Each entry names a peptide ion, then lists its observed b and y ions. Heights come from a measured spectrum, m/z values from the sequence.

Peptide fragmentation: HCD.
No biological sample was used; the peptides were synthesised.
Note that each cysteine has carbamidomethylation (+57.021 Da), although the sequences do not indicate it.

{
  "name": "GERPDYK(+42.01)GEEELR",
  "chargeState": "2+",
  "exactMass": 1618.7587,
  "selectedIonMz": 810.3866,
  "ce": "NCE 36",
  "masses": [1332.570, 1277.601, 1203.528, 1074.485, 1065.521, 945.442, 902.458, 732.352, 717.355, 639.304, 555.252, 546.288, 417.246, 343.172, 288.203, 187.071, 175.119],
  "heights": [560, 760, 260, 140, 790, 90, 120, 330, 130, 270, 770, 130, 100, 460, 1000, 280, 560],
  "annotation": ["b11", "y10", "b10", "b9", "y8", "b8", "y7", "y6", "y11++", "y10++", "b5", "y4", "y3", "b3", "y2", "b2", "y1"]
}

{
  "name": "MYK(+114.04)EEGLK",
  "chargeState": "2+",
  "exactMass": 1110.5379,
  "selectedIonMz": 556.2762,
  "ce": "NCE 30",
  "masses": [965.440, 852.356, 795.334, 666.292, 575.304, 537.249, 446.261, 317.218, 260.197, 147.113],
  "heights": [410, 380, 240, 190, 680, 80, 300, 440, 110, 1000],
  "annotation": ["b7", "b6", "b5", "b4", "y5", "b3", "y4", "y3", "y2", "y1"]
}

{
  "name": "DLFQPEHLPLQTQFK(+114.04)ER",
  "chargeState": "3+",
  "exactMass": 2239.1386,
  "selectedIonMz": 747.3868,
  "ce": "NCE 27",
  "masses": [1373.754, 1318.679, 1260.670, 1190.620, 1163.617, 1077.536, 1050.533, 1033.521, 1006.521, 980.484, 932.987, 922.474, 868.958, 867.400, 821.426, 820.431, 755.910, 730.341, 710.367, 693.368, 687.380, 659.843, 630.838, 595.814, 582.312, 546.299, 539.272, 525.770, 504.245, 490.745, 461.741, 411.217, 376.187, 347.188, 304.162, 229.118, 175.119],
  "heights": [40, 40, 340, 100, 40, 10, 110, 30, 230, 130, 90, 330, 1000, 40, 180, 20, 80, 10, 30, 310, 70, 30, 80, 20, 10, 130, 40, 30, 60, 20, 60, 10, 200, 20, 40, 320, 50],
  "annotation": ["y10", "b11", "y9", "b10", "y8", "b9", "y7", "b16++", "y15++", "b8", "y14++", "y6", "y13++", "b7", "y5", "y12++", "y11++", "b6", "b12++", "y4", "y10++", "b11++", "y9++", "b10++", "y8++", "y3", "b9++", "y7++", "b4", "b8++", "y6++", "y5++", "b3", "y4++", "y2", "b2", "y1"]
}

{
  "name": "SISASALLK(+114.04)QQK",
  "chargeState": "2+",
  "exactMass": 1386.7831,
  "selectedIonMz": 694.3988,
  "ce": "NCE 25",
  "masses": [1187.674, 1100.642, 1029.605, 985.568, 942.573, 871.536, 758.452, 743.430, 645.368, 630.346, 594.341, 550.825, 517.262, 515.306, 471.790, 446.225, 403.230, 359.193, 288.155, 275.171, 201.123, 147.113],
  "heights": [230, 130, 380, 110, 340, 510, 880, 90, 1000, 190, 420, 100, 200, 100, 30, 150, 550, 140, 370, 190, 800, 420],
  "annotation": ["y10", "y9", "y8", "b9", "y7", "y6", "y5", "b8", "y4", "b7", "y10++", "y9++", "b6", "y8++", "y7++", "b5", "y3", "b4", "b3", "y2", "b2", "y1"]
}

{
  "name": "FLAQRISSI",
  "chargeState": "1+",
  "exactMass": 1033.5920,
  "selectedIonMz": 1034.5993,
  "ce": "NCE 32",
  "masses": [903.505, 816.473, 774.447, 729.441, 703.410, 616.357, 575.351, 460.255, 332.197, 261.160],
  "heights": [370, 150, 150, 200, 90, 1000, 200, 270, 230, 410],
  "annotation": ["b8", "b7", "y7", "b6", "y6", "b5", "y5", "b4", "b3", "b2"]
}

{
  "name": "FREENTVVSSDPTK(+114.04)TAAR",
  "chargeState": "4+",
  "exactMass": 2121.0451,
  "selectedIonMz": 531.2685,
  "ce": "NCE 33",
  "masses": [1149.553, 1147.570, 1062.521, 1060.538, 975.489, 973.506, 876.421, 858.479, 777.353, 761.426, 676.305, 673.357, 660.379, 623.823, 575.280, 574.289, 562.262, 531.764, 530.773, 488.248, 487.257, 438.714, 433.219, 429.743, 418.241, 389.180, 381.217, 338.656, 330.693, 317.193, 304.177, 246.156, 175.119],
  "heights": [10, 100, 20, 110, 20, 110, 180, 640, 670, 140, 230, 10, 130, 190, 30, 250, 90, 30, 120, 10, 130, 10, 20, 1000, 270, 170, 30, 20, 20, 90, 30, 50, 60],
  "annotation": ["b10", "y10", "b9", "y9", "b8", "y8", "b7", "y7", "b6", "y6", "b5", "y12++", "y5", "y11++", "b10++", "y10++", "b4", "b9++", "y9++", "b8++", "y8++", "b7++", "b3", "y7++", "y4", "b6++", "y6++", "b5++", "y5++", "y3", "b2", "y2", "y1"]
}

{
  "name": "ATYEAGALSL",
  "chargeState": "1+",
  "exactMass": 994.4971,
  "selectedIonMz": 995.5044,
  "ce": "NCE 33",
  "masses": [864.410, 777.378, 664.294, 593.257, 536.235, 465.198, 336.155, 332.218, 219.134, 173.092],
  "heights": [118, 118, 908, 526, 237, 1000, 197, 92, 303, 158],
  "annotation": ["b9", "b8", "b7", "b6", "b5", "b4", "b3", "y3", "y2", "b2"]
}

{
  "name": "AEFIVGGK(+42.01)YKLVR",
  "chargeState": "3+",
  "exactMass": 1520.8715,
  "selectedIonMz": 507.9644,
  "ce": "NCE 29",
  "masses": [1061.647, 962.578, 905.557, 725.924, 678.430, 661.403, 587.869, 531.327, 515.366, 481.793, 461.239, 453.282, 424.771, 387.271, 348.155, 274.187, 201.087, 175.119],
  "heights": [90, 160, 30, 10, 70, 400, 300, 1000, 40, 570, 20, 80, 20, 40, 140, 20, 290, 50],
  "annotation": ["y9", "y8", "y7", "y12++", "y5", "y11++", "y10++", "y9++", "y4", "y8++", "b4", "y7++", "y6++", "y3", "b3", "y2", "b2", "y1"]
}

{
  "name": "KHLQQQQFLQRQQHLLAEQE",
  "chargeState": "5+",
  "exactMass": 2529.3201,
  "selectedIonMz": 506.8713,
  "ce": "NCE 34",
  "masses": [914.987, 846.458, 782.429, 763.421, 718.399, 709.396, 702.367, 685.717, 648.022, 640.349, 635.362, 610.327, 589.976, 564.641, 521.955, 519.778, 498.267, 484.246, 479.269, 446.243, 382.214, 379.245, 318.185, 276.119, 266.161, 254.156, 148.060, 127.087],
  "heights": [302, 756, 221, 70, 58, 93, 70, 116, 395, 70, 70, 1000, 116, 105, 58, 105, 70, 35, 128, 151, 140, 163, 93, 23, 209, 35, 849, 47],
  "annotation": ["b14++", "b13++", "b12++", "b6", "b11++", "b17+++", "y6", "b16+++", "b15+++", "b10++", "b5", "b14+++", "y14+++", "b13+++", "b12+++", "b8++", "y12+++", "y8++", "b11+++", "b7++", "b6++", "b3", "b5++", "y2", "b2", "b4++", "y1", "b3+++"]
}

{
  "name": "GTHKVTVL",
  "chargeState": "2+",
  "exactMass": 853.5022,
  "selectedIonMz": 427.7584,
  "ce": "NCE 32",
  "masses": [723.415, 696.440, 624.346, 559.381, 523.299, 424.230, 362.211, 348.724, 312.677, 296.135, 231.170, 159.076, 132.102],
  "heights": [190, 170, 840, 160, 610, 470, 140, 510, 210, 430, 200, 210, 1000],
  "annotation": ["b7", "y6", "b6", "y5", "b5", "b4", "b7++", "y6++", "b6++", "b3", "y2", "b2", "y1"]
}

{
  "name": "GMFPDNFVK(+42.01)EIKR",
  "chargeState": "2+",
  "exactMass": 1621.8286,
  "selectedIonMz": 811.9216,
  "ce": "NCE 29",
  "masses": [1287.706, 1190.653, 1075.626, 961.583, 814.515, 717.891, 715.446, 644.356, 595.830, 545.341, 538.317, 416.298, 336.138, 303.214, 189.069, 175.119],
  "heights": [440, 80, 90, 80, 130, 400, 120, 1000, 30, 60, 90, 30, 50, 40, 90, 60],
  "annotation": ["y10", "y9", "y8", "y7", "y6", "y11++", "y5", "y10++", "y9++", "y4", "y8++", "y3", "b3", "y2", "b2", "y1"]
}